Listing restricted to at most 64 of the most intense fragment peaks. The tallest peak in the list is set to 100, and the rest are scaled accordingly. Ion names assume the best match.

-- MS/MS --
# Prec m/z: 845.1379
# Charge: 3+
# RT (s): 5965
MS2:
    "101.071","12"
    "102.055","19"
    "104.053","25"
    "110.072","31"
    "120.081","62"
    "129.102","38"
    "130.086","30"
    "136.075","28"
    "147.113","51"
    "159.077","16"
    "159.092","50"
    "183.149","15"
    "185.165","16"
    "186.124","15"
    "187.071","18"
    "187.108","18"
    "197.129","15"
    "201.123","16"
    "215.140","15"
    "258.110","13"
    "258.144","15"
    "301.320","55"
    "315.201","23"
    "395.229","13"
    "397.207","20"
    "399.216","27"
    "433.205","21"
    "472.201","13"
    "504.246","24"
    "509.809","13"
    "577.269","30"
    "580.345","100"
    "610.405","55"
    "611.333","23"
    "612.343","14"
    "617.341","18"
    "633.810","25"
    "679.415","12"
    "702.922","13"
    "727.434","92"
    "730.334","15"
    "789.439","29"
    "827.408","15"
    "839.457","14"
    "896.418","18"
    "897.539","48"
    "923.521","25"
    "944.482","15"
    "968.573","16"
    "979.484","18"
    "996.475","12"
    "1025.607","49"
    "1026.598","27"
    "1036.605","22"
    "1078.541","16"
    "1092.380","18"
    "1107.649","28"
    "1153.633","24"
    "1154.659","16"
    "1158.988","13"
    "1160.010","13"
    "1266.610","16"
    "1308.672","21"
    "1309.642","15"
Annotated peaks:
727.434 y7
610.405 b6
147.113 y1
1025.607 y11
897.539 y9
129.102 y1-H2O
130.086 y1-NH3
1107.649 b11
923.521 b9
1036.605 b10
397.207 internal PALD
102.055 imm E
617.341 b13-H2O++
968.573 y10
201.123 y2-NH3
839.457 prec-NH3+++
509.809 b10-H2O++
258.110 internal EGA
Likeliest peptide: ALIRGVPESLASGEGAGAGLPALDLAK, good
Modified residues: none
Chemical formula: C111H189N31O36
Calculated mass: 2532.3912 Da
Precursor mass error: +0.3 ppm
Cleavages seen: 9 of 26
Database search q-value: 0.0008
Protein: Putative hydrolase DDAH2 (Ddah2, Q99LD8)
Location: 14-40
Taxon: Mus musculus
Measured neutral mass: 2532.392 Da
Order not fixed by the main ion series: A1-V6, P7-S9, S12-A16, G19-L20, P21-A26

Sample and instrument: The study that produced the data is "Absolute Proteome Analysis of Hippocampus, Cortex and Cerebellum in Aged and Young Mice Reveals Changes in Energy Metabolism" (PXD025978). Sampled organism(s): Mus musculus. Recorded for this sample: strain: C57BL/10J; extract: SDS lysate, MED FASP LysC and trypsin digest. Proteins were subjected to digestion with trypsin. How were the spectra acquired? On Q Exactive HF, using HCD.